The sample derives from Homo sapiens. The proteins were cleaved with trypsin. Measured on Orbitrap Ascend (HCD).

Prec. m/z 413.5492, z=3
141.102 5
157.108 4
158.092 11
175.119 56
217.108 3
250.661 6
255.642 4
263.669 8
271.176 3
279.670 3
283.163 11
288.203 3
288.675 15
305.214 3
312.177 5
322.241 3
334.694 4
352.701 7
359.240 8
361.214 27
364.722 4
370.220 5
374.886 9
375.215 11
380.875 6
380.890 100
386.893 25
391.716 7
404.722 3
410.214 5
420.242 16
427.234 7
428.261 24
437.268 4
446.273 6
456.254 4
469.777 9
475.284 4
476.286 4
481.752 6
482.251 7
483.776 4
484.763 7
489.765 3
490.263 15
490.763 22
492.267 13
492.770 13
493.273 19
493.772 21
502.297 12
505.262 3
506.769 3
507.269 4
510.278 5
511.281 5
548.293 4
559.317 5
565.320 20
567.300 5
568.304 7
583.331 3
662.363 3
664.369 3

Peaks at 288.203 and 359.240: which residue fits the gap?
Taking the difference yields 71.037, in agreement with alanine (A), residue mass 71.037.

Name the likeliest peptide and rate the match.
[TMTpro]-DRHS[Phospho]ALR (high)

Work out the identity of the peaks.
mz,ion
380.89,parent-H3PO4+++
175.12,y1
361.21,y6-H3PO4++
428.26,y4-H3PO4
565.32,y5-H3PO4
420.24,b1
288.68,b2++
283.16,y5-H3PO4++
158.09,y1-NH3
359.24,y3
427.23,b5-H3PO4++
391.72,b4-H3PO4++
559.32,b2-NH3
483.78,b6-H3PO4++
157.11,y1-H2O
288.20,y2
271.18,y2-NH3
305.21,tag ion
279.67,b2-H2O++